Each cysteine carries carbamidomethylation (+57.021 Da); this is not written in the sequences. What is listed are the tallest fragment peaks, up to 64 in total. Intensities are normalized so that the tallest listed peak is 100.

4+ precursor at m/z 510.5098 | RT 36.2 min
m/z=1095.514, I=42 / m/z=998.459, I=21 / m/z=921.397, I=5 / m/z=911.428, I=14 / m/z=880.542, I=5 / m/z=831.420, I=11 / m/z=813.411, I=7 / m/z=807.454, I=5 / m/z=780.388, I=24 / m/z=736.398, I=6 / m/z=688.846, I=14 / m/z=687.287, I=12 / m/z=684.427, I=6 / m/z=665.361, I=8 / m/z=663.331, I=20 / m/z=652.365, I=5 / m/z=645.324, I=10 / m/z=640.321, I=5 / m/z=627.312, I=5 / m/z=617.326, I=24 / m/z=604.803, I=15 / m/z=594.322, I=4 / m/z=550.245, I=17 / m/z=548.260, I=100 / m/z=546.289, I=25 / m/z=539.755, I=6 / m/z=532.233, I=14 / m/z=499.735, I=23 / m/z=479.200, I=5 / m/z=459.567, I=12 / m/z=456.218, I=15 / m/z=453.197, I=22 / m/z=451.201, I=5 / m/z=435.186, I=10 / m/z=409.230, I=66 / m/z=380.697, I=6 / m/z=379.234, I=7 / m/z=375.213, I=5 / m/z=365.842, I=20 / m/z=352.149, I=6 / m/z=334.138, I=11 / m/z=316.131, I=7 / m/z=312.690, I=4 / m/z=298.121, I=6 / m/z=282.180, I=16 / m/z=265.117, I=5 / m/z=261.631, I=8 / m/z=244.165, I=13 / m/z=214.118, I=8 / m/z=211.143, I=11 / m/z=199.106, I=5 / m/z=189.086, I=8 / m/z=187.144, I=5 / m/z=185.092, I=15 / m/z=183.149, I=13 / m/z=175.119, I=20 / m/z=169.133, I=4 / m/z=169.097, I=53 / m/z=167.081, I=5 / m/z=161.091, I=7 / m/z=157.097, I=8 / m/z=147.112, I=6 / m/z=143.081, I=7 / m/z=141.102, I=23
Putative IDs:
1) TSYTPLPALPSMYAHPHR: high
Modified residues: none
Formula: C93H139N25O25S
Precursor error: +0.3 ppm
Matched intensity: 85%
Bonds covered: 15 of 17
Observed mass: 2038.010 Da
Order not shown by the fragments: T1-S2, P16-H17
Assigned peaks: {"int(PA-CO)": 141.102, "int(PS-CO)": 157.097, "a2": 161.091, "int(PS-H2O)": 167.081, "int(PA)": 169.097, "y1": 175.119, "int(PL-CO)": 183.149, "int(PS)": 185.092, "b2": 189.086, "int(TP)": 199.106, "int(PL)": 211.143, "int(YT)": 265.117, "int(LPA)": 282.180, "int(PSM-H2O)": 298.121, "int(PSM)": 316.131, "b3-H2O": 334.138, "b3": 352.149, "y9+++": 365.842, "int(PLPA)": 379.234, "y3": 409.230, "b4-H2O": 435.186, "b4": 453.197, "y7++": 456.218, "y12+++": 459.567, "y8++": 499.735, "b5-H2O": 532.233, "y4": 546.289, "y9++": 548.260, "b5": 550.245, "y10++": 604.803, "y5": 617.326, "y11++": 640.321, "b6-H2O": 645.324, "b6": 663.331, "int(PSMYAH)": 687.287, "y12++": 688.846, "y6": 780.388, "b8-H2O": 813.411, "b8": 831.420, "y7": 911.428, "y8": 998.459, "y9": 1095.514}

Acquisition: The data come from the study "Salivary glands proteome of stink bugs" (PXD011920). Experimental condition: material: salivary glands (mature females); extract: soluble protein, trypsin digest. Proteins were cut into peptides with trypsin. The mass spectrometer was Q Exactive Plus.